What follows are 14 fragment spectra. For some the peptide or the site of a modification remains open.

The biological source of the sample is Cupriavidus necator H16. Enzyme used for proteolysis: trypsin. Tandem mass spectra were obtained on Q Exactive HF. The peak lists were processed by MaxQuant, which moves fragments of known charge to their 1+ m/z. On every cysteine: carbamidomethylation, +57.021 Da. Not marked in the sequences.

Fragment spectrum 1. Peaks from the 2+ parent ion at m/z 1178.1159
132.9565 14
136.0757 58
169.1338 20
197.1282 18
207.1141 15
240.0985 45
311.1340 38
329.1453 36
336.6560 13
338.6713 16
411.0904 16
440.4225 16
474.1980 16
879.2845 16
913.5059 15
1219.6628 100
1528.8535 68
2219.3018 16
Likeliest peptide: EQAYAYTPVIPGVNTTTLFAAK, 60%
Matched peaks: 136.0757 Imm-Y; 169.1338 PV-CO internal; 197.1282 PV internal; 240.0985 b(2)-H2O; 311.1340 b(3)-H2O; 329.1453 b(3); 474.1980 b(4)-H2O; 1219.6628 y(12); 1528.8535 y(15)

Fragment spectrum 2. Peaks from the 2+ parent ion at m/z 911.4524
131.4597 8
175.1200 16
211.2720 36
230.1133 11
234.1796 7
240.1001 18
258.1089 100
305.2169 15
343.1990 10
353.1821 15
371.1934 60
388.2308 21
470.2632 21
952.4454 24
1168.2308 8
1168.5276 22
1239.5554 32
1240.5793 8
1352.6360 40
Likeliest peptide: (+42.01)-TNIVLATDGSAFSDAAAR, 90%
Formula: C77H124N22O29 | Calculated mass: 1820.8905 Da | Backbone bonds with an ion: 8 of 17
Matched peaks: 175.1200 y(1); 230.1133 a(2); 240.1001 b(2)-H2O; 258.1089 b(2); 343.1990 a(3); 353.1821 b(3)-H2O; 371.1934 b(3); 388.2308 y(4); 470.2632 b(4); 952.4454 y(10); 1168.5276 y(12); 1239.5554 y(13); 1352.6360 y(14)

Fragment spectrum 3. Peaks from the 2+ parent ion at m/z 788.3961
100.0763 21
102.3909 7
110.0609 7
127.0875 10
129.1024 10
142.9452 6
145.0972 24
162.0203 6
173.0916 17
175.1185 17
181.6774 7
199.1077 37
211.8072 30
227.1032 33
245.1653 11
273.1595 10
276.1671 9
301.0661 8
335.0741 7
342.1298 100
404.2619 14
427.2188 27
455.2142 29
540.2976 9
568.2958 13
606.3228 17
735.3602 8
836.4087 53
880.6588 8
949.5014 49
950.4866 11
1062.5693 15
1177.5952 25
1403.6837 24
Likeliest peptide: ATPEDIITESDKTR, 99%
Formula: C65H110N18O27 | Calculated mass: 1574.7788 Da | Backbone bonds with an ion: 10 of 13 | Protein match: Translation initiation factor IF-2 (infB, Q0K9B9) | Protein positions: 32-45 | Taxon: Cupriavidus necator
Matched peaks: 145.0972 a(2); 173.0916 b(2); 175.1185 y(1); 199.1077 TP internal; 227.1032 PE internal; 276.1671 y(2); 342.1298 PED internal; 404.2619 y(3); 455.2142 PEDI internal; 568.2958 PEDII internal; 606.3228 y(5); 735.3602 y(6); 836.4087 y(7); 949.5014 y(8); 1062.5693 y(9); 1177.5952 y(10); 1403.6837 y(12)

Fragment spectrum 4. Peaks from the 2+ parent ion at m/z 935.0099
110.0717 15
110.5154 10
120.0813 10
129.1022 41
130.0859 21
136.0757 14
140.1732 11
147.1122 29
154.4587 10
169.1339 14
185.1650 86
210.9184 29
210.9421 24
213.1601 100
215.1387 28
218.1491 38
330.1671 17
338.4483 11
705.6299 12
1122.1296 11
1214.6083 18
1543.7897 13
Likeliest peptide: LVITDLDGNAHEFLIAK, 90%
Formula: C85H137N21O26 | Calculated mass: 1868.0044 Da | Backbone bonds with an ion: 5 of 16 | Protein match: DNA-directed RNA polymerase subunit beta' (rpoC, Q0K607) | Protein positions: 1182-1198 | Taxon: Cupriavidus necator
Matched peaks: 110.0717 Imm-H; 120.0813 Imm-F; 129.1022 y(1)-H2O; 130.0859 y(1)-NH3; 147.1122 y(1); 185.1650 a(2); 213.1601 b(2); 215.1387 IT internal; 218.1491 y(2); 330.1671 ITD internal; 1214.6083 y(11); 1543.7897 y(14)

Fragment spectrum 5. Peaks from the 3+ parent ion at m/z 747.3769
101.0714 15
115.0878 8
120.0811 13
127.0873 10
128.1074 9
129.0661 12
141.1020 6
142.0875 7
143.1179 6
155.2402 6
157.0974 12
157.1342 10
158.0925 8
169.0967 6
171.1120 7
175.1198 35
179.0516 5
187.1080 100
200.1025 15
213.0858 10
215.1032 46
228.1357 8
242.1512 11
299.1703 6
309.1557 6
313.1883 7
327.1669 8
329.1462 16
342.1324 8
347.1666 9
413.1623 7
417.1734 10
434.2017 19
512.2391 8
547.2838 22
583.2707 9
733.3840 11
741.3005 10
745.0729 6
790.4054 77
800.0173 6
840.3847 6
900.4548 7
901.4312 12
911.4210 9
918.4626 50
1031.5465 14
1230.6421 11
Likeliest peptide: DVNPDEAVAVGAAIQGSVLSGDR, 99%
Formula: C93H154N28O36 | Calculated mass: 2239.1081 Da | Backbone bonds with an ion: 14 of 22 | Protein match: Chaperone protein DnaK (dnaK, Q0K757) | Protein positions: 365-387 | Taxon: Cupriavidus necator
Matched peaks: 101.0714 Imm-Q; 129.0661 GA internal; 143.1179 AV-CO internal; 157.0974 VG internal; 158.0925 y(1)-NH3; 171.1120 AV internal; 175.1198 y(1); 187.1080 a(2); 200.1025 GAA internal; 213.0858 PD internal; 215.1032 b(2); 228.1357 AVG internal; 242.1512 IQ internal; 299.1703 IQG internal; 313.1883 AIQ internal; 329.1462 b(3); 342.1324 PDE internal; 347.1666 y(3); 417.1734 y(4)-NH3; 434.2017 y(4); 512.2391 PDEAV internal; 547.2838 y(5); 583.2707 PDEAVA internal; 733.3840 y(7); 741.3005 b(7); 790.4054 y(8); 840.3847 b(8); 900.4548 y(9)-H2O; 901.4312 y(9)-NH3; 911.4210 b(9); 918.4626 y(9); 1031.5465 y(10); 1230.6421 y(13)

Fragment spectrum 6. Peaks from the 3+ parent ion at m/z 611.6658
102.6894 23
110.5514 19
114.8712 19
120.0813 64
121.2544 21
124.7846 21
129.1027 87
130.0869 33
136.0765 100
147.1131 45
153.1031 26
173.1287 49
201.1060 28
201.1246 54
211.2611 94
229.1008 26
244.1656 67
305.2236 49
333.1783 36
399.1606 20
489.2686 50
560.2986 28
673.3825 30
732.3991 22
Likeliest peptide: FKDEIVPMTVLAGVADK, 90%
Formula: C83H137N19O25S | Calculated mass: 1831.9754 Da | Backbone bonds with an ion: 6 of 16 | Protein match: Acetyl-CoA C-acyltransferase (H16_A1528, Q0KBG1) | Protein positions: 186-202 | Taxon: Cupriavidus necator
Matched peaks: 120.0813 Imm-F; 129.1027 y(1)-H2O; 130.0869 y(1)-NH3; 147.1131 y(1); 333.1783 y(3); 489.2686 y(5); 560.2986 y(6); 673.3825 y(7); 732.3991 b(6)

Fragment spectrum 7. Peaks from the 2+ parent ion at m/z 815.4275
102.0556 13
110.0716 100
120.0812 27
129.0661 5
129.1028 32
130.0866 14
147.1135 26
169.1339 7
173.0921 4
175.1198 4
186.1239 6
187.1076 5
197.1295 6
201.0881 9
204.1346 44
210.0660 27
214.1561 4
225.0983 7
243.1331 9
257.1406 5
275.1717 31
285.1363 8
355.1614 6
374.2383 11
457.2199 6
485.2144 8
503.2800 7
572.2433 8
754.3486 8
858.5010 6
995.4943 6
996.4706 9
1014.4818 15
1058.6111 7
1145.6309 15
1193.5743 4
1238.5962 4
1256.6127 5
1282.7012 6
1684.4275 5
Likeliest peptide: EAFHSSILELEVAGK, 99%
Formula: C73H116N18O24 | Calculated mass: 1628.8410 Da | Backbone bonds with an ion: 11 of 14 | Protein match: Large ribosomal subunit protein bL25 (rplY, Q0KEP9) | Protein positions: 53-67 | Taxon: Cupriavidus necator
Matched peaks: 102.0556 a(1); 110.0716 Imm-H; 120.0812 Imm-F; 129.0661 AG internal; 129.1028 y(1)-H2O; 130.0866 y(1)-NH3; 147.1135 y(1); 173.0921 a(2); 186.1239 y(2)-H2O; 187.1076 y(2)-NH3; 201.0881 b(2); 204.1346 y(2); 225.0983 HS internal; 243.1331 LE internal; 257.1406 FH-CO internal; 275.1717 y(3); 285.1363 FH internal; 374.2383 y(4); 457.2199 a(4); 485.2144 b(4); 503.2800 y(5); 572.2433 b(5); 754.3486 b(7)-H2O; 858.5010 y(8); 996.4706 b(9)-H2O; 1014.4818 b(9); 1058.6111 y(10); 1145.6309 y(11); 1238.5962 b(11)-H2O; 1256.6127 b(11); 1282.7012 y(12)

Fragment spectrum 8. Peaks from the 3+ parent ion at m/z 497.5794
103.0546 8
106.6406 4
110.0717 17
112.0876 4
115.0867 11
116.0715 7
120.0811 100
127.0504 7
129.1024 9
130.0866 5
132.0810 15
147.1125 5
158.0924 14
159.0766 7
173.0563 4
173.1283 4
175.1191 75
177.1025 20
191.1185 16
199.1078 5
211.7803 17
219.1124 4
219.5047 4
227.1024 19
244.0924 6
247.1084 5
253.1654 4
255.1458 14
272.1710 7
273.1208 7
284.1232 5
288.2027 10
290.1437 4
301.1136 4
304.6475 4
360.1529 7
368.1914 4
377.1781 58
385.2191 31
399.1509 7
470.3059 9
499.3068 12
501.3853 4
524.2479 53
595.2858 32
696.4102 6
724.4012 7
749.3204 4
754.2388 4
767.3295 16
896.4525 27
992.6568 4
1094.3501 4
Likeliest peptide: LRDLPEGDAFSDR, 99%
Formula: C63H99N19O23 | Calculated mass: 1489.7161 Da | Backbone bonds with an ion: 7 of 12 | Protein match: Chaperone protein HtpG (htpG, Q0K8D7) | Protein positions: 590-602 | Taxon: Cupriavidus necator
Matched peaks: 112.0876 Imm-R-NH3; 120.0811 Imm-F; 158.0924 y(1)-NH3; 173.0563 GD internal; 175.1191 y(1); 191.1185 AF-CO internal; 199.1078 PE-CO internal; 219.1124 AF internal; 227.1024 PE internal; 244.0924 GDA internal; 253.1654 b(2)-NH3; 273.1208 y(2)-NH3; 284.1232 PEG internal; 290.1437 y(2); 360.1529 y(3)-NH3; 368.1914 b(3)-NH3; 377.1781 y(3); 385.2191 b(3); 399.1509 PEGD internal; 524.2479 y(4); 595.2858 y(5); 724.4012 b(6); 749.3204 y(7)-H2O; 767.3295 y(7); 896.4525 b(8)

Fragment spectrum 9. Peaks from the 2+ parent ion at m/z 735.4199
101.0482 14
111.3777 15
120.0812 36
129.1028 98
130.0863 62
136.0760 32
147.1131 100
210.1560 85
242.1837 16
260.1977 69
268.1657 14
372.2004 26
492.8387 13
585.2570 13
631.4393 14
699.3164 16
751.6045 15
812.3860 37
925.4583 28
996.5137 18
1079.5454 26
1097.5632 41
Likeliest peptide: NTRPDDLLATILK, 99%
Formula: C64H112N18O21 | Calculated mass: 1468.8249 Da | Backbone bonds with an ion: 6 of 12
Matched peaks: 129.1028 y(1)-H2O; 130.0863 y(1)-NH3; 147.1131 y(1); 260.1977 y(2); 372.2004 b(3); 812.3860 b(7); 996.5137 b(9); 1079.5454 b(10)-H2O; 1097.5632 b(10)

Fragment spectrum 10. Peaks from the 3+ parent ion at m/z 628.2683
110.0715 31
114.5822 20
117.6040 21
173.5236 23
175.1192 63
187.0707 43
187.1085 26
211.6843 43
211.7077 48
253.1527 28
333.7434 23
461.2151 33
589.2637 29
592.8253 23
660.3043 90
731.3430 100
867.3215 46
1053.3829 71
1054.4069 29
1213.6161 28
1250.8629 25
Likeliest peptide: GEAGEHGDGGADVAAQNGDR, 90%
Formula: C72H111N27O33 | Calculated mass: 1881.7838 Da | Backbone bonds with an ion: 8 of 19 | Protein match: Trigger factor (tig, Q0KBK5) | Protein positions: 156-175 | Taxon: Cupriavidus necator
Matched peaks: 110.0715 Imm-H; 175.1192 y(1); 187.0707 b(2); 461.2151 y(4); 589.2637 y(5); 660.3043 y(6); 731.3430 y(7); 867.3215 b(10); 1053.3829 b(12)

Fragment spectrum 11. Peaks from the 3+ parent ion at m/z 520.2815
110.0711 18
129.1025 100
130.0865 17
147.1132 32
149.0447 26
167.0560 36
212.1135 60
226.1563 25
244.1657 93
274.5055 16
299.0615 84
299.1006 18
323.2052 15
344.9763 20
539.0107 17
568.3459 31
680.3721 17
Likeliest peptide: KPASALPPKYM(+15.99)DPK, 90%
Formula: C71H115N17O20S | Calculated mass: 1557.8225 Da | Backbone bonds with an ion: 4 of 13 | Protein match: H-NS histone family protein (H16_B2256, Q0JYY6) | Protein positions: 63-76 | Taxon: Cupriavidus necator
Matched peaks: 129.1025 y(1)-H2O; 130.0865 y(1)-NH3; 147.1132 y(1); 226.1563 b(2); 244.1657 y(2); 323.2052 PPK internal; 568.3459 b(6)

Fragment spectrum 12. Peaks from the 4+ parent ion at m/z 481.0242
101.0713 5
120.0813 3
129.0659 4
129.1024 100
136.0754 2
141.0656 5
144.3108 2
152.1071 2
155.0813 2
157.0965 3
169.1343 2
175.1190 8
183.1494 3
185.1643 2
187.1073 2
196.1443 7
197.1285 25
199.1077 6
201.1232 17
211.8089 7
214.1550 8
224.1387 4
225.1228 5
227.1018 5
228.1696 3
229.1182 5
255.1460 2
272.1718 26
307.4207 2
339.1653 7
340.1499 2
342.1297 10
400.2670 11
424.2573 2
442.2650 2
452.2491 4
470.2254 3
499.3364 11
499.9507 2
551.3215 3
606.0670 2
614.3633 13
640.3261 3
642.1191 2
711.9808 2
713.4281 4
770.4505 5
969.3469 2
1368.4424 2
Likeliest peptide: QLDIVKPEDLGVDVKPR, 99%
Formula: C85H145N23O27 | Calculated mass: 1920.0680 Da | Backbone bonds with an ion: 7 of 16 | Protein match: Electron transfer flavoprotein subunit beta (fixA, Q0KDG0) | Protein positions: 198-214 | Taxon: Cupriavidus necator
Matched peaks: 101.0713 a(1); 175.1190 y(1); 214.1550 a(2); 224.1387 b(2)-H2O; 225.1228 b(2)-NH3; 255.1460 y(2)-NH3; 272.1718 y(2); 339.1653 b(3)-H2O; 340.1499 b(3)-NH3; 342.1297 PED internal; 400.2670 y(3); 442.2650 VDVK internal; 452.2491 b(4)-H2O; 470.2254 KPED internal; 499.3364 y(4); 551.3215 b(5)-H2O; 614.3633 y(5); 713.4281 y(6); 770.4505 y(7)

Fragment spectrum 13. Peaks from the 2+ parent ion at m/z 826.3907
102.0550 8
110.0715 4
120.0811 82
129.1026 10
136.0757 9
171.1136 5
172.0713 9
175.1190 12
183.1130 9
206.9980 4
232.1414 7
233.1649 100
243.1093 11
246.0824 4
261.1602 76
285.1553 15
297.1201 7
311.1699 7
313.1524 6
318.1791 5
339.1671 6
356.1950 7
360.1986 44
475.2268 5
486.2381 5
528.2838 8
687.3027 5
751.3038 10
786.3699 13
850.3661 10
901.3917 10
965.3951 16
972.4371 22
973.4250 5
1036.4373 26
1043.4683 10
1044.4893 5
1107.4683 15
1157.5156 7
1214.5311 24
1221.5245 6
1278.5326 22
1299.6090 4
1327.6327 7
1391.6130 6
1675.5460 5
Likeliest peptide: IFLGNAADVEM(+15.99)DGAGR, 99%
Formula: C69H110N20O25S | Calculated mass: 1650.7672 Da | Backbone bonds with an ion: 12 of 15 | Protein match: Transcriptional regulator MraZ (mraZ, A0AAE6DH78) | Protein positions: 72-87 | Taxon: Cupriavidus necator
Matched peaks: 102.0550 Imm-E; 120.0811 Imm-F; 171.1136 LG internal; 172.0713 GN internal; 175.1190 y(1); 232.1414 y(2); 233.1649 a(2); 243.1093 GNA internal; 261.1602 b(2); 285.1553 LGN internal; 318.1791 FLG internal; 356.1950 LGNA internal; 360.1986 y(4); 475.2268 y(5); 528.2838 b(5)-NH3; 687.3027 y(14)-H2O 2+; 751.3038 y(7); 786.3699 y(8)-CH4SO; 850.3661 y(8); 965.3951 y(9); 972.4371 y(10)-CH4SO; 1036.4373 y(10); 1043.4683 y(11)-CH4SO; 1107.4683 y(11); 1157.5156 y(12)-CH4SO; 1221.5245 y(12); 1278.5326 y(13); 1391.6130 y(14)

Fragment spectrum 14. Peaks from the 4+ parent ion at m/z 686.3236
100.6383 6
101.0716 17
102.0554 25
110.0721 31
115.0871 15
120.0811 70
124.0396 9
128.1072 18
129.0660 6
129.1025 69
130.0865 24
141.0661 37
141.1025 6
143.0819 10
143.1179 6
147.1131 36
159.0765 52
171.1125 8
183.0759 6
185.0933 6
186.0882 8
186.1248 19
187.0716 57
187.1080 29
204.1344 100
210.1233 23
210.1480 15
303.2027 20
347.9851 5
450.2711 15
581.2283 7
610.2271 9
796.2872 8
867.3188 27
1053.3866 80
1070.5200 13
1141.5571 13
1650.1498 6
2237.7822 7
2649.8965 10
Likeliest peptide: GEAGEHGDGGADVAAQNGDRVTLDFVGK, 90%
Formula: C113H176N36O44 | Calculated mass: 2741.2641 Da | Backbone bonds with an ion: 8 of 27 | Protein match: Trigger factor (tig, Q0KBK5) | Protein positions: 156-183 | Taxon: Cupriavidus necator
Matched peaks: 101.0716 Imm-Q; 102.0554 Imm-E; 110.0721 Imm-H; 115.0871 AA-CO internal; 120.0811 Imm-F; 129.0660 AG internal; 129.1025 y(1)-H2O; 130.0865 y(1)-NH3; 143.0819 AA internal; 143.1179 VA-CO internal; 147.1131 y(1); 159.0765 a(2); 171.1125 VA internal; 186.0882 GGA internal; 186.1248 y(2)-H2O; 187.0716 b(2); 187.1080 y(2)-NH3; 204.1344 y(2); 303.2027 y(3); 450.2711 y(4); 581.2283 b(6); 867.3188 b(10); 1053.3866 b(12)